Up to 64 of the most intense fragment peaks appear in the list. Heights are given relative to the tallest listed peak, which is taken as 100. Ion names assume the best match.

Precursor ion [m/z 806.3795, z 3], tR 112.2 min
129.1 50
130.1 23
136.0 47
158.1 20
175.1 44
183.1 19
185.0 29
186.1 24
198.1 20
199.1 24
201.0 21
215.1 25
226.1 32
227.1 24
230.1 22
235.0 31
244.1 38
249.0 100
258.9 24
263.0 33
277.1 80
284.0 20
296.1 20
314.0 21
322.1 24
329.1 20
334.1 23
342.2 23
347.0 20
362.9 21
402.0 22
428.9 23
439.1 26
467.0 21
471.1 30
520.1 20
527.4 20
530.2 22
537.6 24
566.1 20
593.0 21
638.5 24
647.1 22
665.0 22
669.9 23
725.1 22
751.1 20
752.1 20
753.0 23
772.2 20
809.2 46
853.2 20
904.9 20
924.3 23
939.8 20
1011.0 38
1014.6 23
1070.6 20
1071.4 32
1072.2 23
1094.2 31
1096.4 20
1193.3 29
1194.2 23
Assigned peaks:
175.1 → y1
853.2 → y7
1014.6 → y19^2
277.1 → b2
158.1 → y1-NH3
249.0 → a2
1071.4 → b20^2 or y20^2
Call: FELGSSSIAHMVM[Oxidation]GTTNQFSTR (uncertain); FELGSSSIAHM[Oxidation]VMGTTNQFSTR (outside chance)
From protein: Endoplasmic reticulum aminopeptidase 1 (ERAP1, Q9NZ08) | Position in protein: 864-885 | Taxon: Homo sapiens | Measured neutral mass: 2416.117 Da

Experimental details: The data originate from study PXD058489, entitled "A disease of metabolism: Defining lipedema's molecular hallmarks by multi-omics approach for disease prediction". Sampled organism(s): Homo sapiens. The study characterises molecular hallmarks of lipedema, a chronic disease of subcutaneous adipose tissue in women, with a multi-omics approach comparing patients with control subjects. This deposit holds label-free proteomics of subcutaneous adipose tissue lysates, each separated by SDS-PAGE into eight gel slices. Recorded for this sample: run type: fraction series; material: subcutaneous adipose tissue; fraction: gel slice 1. The proteins were cleaved with trypsin. Acquired on Orbitrap Fusion Lumos. Low-resolution MS/MS; allow 0.5 m/z on fragment masses.